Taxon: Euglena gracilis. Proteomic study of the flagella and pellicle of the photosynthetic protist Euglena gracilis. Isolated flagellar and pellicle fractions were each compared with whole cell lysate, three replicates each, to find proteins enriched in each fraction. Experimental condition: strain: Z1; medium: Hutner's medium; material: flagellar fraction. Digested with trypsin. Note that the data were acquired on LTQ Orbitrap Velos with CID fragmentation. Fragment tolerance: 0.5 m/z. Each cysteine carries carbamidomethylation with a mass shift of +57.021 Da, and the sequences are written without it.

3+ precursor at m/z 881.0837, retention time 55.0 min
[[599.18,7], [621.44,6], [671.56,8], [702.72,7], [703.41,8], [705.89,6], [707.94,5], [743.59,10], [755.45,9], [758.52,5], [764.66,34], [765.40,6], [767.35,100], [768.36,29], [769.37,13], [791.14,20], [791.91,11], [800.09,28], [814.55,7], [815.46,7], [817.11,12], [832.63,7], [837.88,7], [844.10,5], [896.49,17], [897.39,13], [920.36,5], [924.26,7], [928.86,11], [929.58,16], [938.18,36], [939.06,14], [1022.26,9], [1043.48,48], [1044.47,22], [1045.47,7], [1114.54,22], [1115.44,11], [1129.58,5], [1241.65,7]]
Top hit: AYHEQLSVAEITNAAFEPASM(ox)M(ox)AK (90%)
Formula: C114H177N29O39S2
Monoisotopic mass: 2640.2200 Da
Matched intensity: 67%
Cleavages seen: 6 of 23
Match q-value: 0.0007
Neutral mass: 2640.229 Da
Marked peaks: 599.18: y5; 767.35: y7; 896.49: y8; 1043.48: y9; 1114.54: y10; 1241.65: b11; 621.44: b11^2+; 764.66: b14^2+; 800.09: b15^2+; 938.18: b17^2+; 1022.26: b19^2+; 755.45: b14-18^2+; 791.14: b15-18^2+; 768.36: y7 isotope; 1044.47: y9 isotope; 1115.44: y10 isotope